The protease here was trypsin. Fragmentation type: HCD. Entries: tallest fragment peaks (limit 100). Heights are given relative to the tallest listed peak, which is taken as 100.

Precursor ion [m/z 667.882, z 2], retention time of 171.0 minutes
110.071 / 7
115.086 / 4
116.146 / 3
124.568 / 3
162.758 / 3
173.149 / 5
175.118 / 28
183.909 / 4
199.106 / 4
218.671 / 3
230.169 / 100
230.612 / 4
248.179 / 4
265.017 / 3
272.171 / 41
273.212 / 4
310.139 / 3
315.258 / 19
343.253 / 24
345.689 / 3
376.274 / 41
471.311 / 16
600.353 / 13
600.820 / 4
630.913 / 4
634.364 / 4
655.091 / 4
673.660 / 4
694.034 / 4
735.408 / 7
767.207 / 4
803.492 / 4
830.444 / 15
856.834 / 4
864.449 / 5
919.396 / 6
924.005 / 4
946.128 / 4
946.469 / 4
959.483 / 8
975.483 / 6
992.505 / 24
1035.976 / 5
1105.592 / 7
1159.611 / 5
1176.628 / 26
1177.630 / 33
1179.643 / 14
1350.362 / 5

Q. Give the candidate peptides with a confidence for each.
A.
  (tmt)-IQETEEK(tmt) (very high)

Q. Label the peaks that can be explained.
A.
mz,ion
230.169,intact tag
315.258,a1+
343.253,b1+
376.274,y1+
471.311,b2+
600.353,b3+
634.364,y3+
735.408,y4+
830.444,b5+
864.449,y5+
959.483,b6+
975.483,y6-NH3+
992.505,y6+

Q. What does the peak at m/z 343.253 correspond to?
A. The peak at m/z 343.253 belongs to b1+, i.e. the first residue (I), charge 1+.

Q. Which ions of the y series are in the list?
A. y1, y3, y4, y5 and y6.